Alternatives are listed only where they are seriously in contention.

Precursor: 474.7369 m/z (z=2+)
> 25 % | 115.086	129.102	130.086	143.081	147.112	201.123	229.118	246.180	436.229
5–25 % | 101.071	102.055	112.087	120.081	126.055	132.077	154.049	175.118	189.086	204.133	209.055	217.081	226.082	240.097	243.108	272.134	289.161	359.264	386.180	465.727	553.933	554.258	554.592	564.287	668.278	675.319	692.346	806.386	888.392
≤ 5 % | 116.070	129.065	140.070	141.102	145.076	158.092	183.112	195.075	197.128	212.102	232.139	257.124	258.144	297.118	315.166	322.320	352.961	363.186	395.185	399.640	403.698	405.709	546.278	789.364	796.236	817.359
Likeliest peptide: AANQQFNR
Estimated confidence: 99%
PTMs: none; Formula: C39H61N15O13; Calculated monoisotopic mass: 947.4573 Da; Mass error: +2.0 ppm; Explained intensity: 30%; Protein: Bm3266 (Bm3266, A0A0H5S9F2); Position in protein: 952-959; Observed mass: 947.459 Da
Labelled peaks: 101.071 -> immonium Q; 112.087 -> immonium R-NH3; 115.086 -> a2; 120.081 -> immonium F; 143.081 -> b2; 158.092 -> y1-NH3; 175.118 -> y1; 240.097 -> b3-NH3; 257.124 -> b3; 272.134 -> y2-NH3; 289.161 -> y2; 395.185 -> y6-NH3++; 403.698 -> y6++; 436.229 -> y3; 465.727 -> precursor-H2O++; 546.278 -> y4-H2O; 564.287 -> y4; 675.319 -> y5-NH3; 692.346 -> y5; 789.364 -> y6-NH3; 806.386 -> y6

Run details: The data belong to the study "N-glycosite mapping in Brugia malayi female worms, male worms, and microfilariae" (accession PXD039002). Sample source (organism): Brugia malayi. Conditions of this sample: material: whole worms; time: adult female; treatment: PNGase F deglycosylation in 18O water; extract: total tryptic peptides (no enrichment). Peptides were produced with trypsin as the protease. Spectra were recorded on Q Exactive using HCD fragmentation.